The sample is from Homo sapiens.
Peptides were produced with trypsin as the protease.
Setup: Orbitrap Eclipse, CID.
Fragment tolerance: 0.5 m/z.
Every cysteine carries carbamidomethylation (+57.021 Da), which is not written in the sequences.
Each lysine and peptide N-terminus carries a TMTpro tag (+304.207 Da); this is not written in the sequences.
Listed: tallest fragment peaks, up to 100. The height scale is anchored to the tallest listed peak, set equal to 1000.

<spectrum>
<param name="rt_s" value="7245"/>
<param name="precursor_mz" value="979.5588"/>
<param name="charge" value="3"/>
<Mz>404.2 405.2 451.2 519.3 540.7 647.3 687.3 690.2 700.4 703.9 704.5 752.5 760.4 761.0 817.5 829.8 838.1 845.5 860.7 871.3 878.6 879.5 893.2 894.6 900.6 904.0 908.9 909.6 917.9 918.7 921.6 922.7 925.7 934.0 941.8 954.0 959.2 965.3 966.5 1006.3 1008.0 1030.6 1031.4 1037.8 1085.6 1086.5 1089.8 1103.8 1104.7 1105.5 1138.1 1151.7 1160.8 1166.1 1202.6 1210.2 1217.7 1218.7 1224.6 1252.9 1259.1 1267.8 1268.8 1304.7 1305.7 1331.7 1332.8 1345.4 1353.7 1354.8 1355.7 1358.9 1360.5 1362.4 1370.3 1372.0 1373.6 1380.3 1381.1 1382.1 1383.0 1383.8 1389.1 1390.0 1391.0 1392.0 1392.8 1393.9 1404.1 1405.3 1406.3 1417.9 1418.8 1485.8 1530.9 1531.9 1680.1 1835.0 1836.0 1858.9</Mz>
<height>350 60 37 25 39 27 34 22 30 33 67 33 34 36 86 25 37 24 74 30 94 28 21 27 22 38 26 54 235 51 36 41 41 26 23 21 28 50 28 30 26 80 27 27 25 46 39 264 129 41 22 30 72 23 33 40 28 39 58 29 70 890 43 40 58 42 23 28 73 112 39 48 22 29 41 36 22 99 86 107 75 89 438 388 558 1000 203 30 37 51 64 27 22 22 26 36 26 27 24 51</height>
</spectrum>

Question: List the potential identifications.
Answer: WKRPTELLSNPQFIVDGATR
Match confidence: firm, 99%

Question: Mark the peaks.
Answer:
404.2 y4
405.2 y4 iso1
519.3 y5
878.6 y8
879.5 y8 iso1
917.9 b10++
1030.6 b12++
1103.8 y10 or b13++
1217.7 y11
1304.7 y12
1382.1 b19++
1389.1 b6-H2O
1390.0 b6-H2O iso1
1417.9 y13
1418.8 y13 iso1
1530.9 y14

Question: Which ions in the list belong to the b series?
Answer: b10, b12 and b19.